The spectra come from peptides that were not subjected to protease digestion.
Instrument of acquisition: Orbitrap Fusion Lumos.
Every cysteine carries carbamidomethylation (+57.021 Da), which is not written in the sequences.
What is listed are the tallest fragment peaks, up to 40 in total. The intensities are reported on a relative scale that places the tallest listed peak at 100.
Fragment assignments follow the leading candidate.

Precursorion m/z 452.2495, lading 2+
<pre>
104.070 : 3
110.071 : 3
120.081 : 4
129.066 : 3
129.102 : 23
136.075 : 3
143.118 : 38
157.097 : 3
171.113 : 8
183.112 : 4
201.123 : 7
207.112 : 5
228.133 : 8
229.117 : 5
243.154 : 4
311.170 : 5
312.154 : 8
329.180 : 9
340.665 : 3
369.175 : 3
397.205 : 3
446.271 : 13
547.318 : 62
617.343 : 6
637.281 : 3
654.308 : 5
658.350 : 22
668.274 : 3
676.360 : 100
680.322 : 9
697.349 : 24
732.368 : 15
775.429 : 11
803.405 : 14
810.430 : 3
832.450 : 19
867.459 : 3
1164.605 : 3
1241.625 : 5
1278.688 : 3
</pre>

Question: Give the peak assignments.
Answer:
ion	m/z
b2	129.066
internal GV-28	129.102
internal GV	157.097
internal VE-28	201.123
b3	228.133
internal VE	229.117
y4	446.271
y5	547.318
y6-18	658.350
y6	676.360
y7	775.429
y8	832.450

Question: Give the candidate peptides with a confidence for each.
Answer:
  AGVETSRAL	0.90
  AGVETTGRL	0.10
Different peptides fit this precursor.